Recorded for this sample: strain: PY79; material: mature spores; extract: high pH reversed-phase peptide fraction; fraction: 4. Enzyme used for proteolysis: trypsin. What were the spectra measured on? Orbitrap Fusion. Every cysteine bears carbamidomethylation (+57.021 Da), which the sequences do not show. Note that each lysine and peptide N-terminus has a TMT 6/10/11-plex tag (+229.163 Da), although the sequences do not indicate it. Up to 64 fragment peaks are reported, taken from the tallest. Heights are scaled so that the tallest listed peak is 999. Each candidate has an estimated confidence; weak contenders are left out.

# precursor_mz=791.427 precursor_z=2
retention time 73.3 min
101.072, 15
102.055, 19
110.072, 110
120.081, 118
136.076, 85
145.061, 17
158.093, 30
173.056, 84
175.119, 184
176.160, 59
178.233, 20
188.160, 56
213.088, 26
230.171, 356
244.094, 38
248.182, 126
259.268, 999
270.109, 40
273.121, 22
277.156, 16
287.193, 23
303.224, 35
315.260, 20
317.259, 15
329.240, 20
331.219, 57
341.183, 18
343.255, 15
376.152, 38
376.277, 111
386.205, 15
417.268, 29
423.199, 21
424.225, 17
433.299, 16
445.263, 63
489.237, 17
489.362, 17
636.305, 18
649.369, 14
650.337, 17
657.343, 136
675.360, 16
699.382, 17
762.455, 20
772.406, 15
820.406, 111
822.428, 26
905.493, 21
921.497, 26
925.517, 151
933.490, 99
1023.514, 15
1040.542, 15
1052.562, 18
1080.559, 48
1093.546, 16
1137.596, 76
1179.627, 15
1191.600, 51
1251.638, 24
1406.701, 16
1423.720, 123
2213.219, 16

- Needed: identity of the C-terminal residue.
  Arginine, R.

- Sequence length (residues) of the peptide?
  Number of residues: 11.

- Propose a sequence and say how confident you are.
  1. TNPDYLFVIDR (firm)

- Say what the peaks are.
  * 175.12 = y1
* 649.37 = y5
* 762.46 = y6
* 925.52 = y7
* 1040.54 = y8
* 1137.60 = y9
* 1251.64 = y10
* 331.22 = b1
* 445.26 = b2
* 657.34 = b4
* 820.41 = b5
* 933.49 = b6
* 1080.56 = b7
* 1179.63 = b8
* 158.09 = y1-17
* 273.12 = y2-17
* 386.21 = y3-17
* 1023.51 = y8-17
* 303.22 = a1
* 417.27 = a2
* 905.49 = a6
* 1052.56 = a7
* 376.15 = int PDY
* 424.23 = int YLF
* 489.24 = int PDYL
* 636.31 = int PDYLF
* 120.08 = immonium F
* 136.08 = immonium Y
* 230.17 = intact tag